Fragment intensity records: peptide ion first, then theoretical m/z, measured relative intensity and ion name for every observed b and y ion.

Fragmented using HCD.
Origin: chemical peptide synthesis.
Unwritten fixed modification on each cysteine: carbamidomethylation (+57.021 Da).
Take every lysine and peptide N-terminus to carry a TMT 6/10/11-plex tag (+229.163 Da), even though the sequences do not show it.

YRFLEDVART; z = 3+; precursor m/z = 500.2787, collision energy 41
120.066=30 y1
275.171=160 b2++
276.167=20 y2
347.204=70 y3
348.705=30 b3++
393.234=90 b1
405.247=30 b4++
446.272=240 y4
469.768=100 b5++
527.282=999 b6++
553.801=10 y9++
561.299=130 y5
576.816=100 b7++
612.335=70 b8++
690.342=110 y6
803.426=40 y7
950.494=30 y8
1053.557=40 b6

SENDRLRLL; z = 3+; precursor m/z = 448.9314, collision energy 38
132.102=547 y1
245.186=166 y2
317.202=500 b1
335.740=999 y5++
393.253=119 y6++
401.287=642 y3
416.212=452 b5++
446.245=904 b2
450.275=309 y7++
514.371=856 y4
550.804=95 b7++
560.288=333 b3
675.315=785 b4

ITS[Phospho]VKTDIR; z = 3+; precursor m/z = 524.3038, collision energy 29
175.119=60 y1
288.203=999 y2
343.254=20 b1
431.271=10 y5++
480.806=80 y6++
504.278=10 y4
534.317=30 b5++
642.354=500 b7++
698.896=20 b8++

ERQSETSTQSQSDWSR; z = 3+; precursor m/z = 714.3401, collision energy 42
175.119=549 y1
258.161=150 b2++
262.151=110 y2
430.227=230 b5++
448.230=999 y3
480.751=110 b6++
524.267=100 b7++
563.257=110 y4
574.791=170 b8++
638.820=220 b9++
650.289=250 y5
682.336=180 b10++
746.365=60 b11++
778.348=110 y6
847.395=160 b13++
859.447=80 b5
865.380=410 y7
993.438=180 y8
1094.486=130 y9